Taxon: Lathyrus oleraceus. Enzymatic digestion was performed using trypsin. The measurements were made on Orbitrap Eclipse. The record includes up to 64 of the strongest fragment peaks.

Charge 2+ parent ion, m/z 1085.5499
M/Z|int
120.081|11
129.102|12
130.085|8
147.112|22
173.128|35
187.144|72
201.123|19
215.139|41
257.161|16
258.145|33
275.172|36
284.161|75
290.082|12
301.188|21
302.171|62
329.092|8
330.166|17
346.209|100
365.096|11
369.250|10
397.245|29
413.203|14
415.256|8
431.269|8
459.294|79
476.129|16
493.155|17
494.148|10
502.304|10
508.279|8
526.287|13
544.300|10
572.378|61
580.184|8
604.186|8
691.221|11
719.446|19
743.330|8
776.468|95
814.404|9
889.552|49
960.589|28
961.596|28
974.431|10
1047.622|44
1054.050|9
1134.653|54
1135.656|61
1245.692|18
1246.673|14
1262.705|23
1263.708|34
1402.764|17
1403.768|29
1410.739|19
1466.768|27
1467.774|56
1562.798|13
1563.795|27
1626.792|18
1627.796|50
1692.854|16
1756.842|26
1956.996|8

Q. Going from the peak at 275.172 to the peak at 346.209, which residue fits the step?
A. The gap comes to 71.037. The residue that fits is alanine (A), residue mass 71.037.

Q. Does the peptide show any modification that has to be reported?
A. Yes. To report: carbamidomethylation on C6 and oxidation on M8.

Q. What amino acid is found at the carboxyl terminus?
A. K, lysine.

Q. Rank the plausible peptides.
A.
  TISIEC[+57.0215]GM[+15.9949]QSSALGFLLAQK, probability 99%

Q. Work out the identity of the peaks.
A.
120.081: imm F
129.102: y1-H2O
130.085: y1-NH3
147.112: y1
173.128: int IS-CO
187.144: a2
201.123: int IS
215.139: b2
257.161: y2-H2O
258.145: y2-NH3
275.172: y2
284.161: b3-H2O
290.082: int EC[+57.0215]
302.171: b3
330.166: int SIE
346.209: y3
365.096: int C[+57.0215]GM[+15.9949]
397.245: b4-H2O
415.256: b4
459.294: y4
493.155: int C[+57.0215]GM[+15.9949]Q
526.287: b5-H2O
544.300: b5
572.378: y5
719.446: y6
776.468: y7
889.552: y8
960.589: y9
961.596: y9 iso1
1047.622: y10
1134.653: y11
1135.656: y11 iso1
1245.692: y12-NH3
1262.705: y12
1263.708: y12 iso1
1402.764: y14-CH4SO
1403.768: y14-CH4SO iso1
1466.768: y14
1562.798: y15-CH4SO
1626.792: y15

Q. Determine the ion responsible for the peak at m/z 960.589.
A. The peak at m/z 960.589 is y9: the last 9 residues (ALGFLLAQK), charge 1+.

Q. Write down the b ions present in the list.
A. b2, b3, b4 and b5.